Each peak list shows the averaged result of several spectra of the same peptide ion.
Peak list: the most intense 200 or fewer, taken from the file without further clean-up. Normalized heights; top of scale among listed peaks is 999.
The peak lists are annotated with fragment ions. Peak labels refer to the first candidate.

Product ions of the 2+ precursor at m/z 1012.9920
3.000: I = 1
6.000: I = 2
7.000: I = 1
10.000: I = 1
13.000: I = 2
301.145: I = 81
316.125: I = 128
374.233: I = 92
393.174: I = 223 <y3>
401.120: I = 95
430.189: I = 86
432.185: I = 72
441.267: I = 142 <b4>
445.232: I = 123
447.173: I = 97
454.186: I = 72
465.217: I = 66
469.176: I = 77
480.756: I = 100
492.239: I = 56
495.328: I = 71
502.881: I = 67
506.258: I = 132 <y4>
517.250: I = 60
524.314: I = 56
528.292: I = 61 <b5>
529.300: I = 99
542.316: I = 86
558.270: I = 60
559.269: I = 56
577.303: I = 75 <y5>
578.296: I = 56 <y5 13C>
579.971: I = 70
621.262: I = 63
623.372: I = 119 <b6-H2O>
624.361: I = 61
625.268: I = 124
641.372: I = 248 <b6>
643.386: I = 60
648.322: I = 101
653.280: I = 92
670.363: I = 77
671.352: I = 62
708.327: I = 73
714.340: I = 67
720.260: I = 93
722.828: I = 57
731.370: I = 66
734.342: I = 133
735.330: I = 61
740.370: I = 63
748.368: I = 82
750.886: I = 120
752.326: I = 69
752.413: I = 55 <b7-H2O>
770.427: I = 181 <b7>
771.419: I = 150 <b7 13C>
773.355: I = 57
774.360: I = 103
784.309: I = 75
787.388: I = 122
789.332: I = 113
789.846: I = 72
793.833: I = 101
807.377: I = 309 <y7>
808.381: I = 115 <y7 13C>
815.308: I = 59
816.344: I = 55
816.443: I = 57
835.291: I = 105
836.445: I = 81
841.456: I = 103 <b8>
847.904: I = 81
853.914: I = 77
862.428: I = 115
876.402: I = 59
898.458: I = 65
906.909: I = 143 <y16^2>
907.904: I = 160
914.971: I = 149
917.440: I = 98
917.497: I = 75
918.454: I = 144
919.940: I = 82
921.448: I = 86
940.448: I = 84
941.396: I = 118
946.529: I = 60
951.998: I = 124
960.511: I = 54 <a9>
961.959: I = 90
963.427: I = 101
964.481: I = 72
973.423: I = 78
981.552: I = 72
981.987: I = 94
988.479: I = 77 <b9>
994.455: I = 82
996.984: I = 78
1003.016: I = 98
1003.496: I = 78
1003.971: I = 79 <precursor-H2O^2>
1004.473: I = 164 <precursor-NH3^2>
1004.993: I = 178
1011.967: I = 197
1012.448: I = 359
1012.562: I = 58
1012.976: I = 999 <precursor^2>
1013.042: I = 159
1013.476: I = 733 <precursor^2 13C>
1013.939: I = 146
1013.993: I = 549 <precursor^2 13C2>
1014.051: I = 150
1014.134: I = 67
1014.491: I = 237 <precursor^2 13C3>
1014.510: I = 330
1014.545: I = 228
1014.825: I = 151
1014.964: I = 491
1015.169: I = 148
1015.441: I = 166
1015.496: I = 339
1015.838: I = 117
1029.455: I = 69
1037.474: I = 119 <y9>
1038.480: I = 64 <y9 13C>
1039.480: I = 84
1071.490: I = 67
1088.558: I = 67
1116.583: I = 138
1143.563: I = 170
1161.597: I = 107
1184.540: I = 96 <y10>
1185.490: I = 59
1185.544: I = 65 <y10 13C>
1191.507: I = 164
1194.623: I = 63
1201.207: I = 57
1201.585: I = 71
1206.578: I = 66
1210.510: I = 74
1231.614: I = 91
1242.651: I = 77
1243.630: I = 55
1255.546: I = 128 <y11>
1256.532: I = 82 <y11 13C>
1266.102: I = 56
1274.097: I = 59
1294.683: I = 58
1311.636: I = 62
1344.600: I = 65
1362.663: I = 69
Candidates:
1. LVVESLEAM[+15.9949]TETEALDMK | 0.99
Chemical formula: C85H145N19O33S2
Calculated monoisotopic mass: 2023.9694 Da
Intensity explained: 32%
Bond coverage: 11 of 17

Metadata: Sampled organism(s): Zea mays. Precursor fragmentation: CID.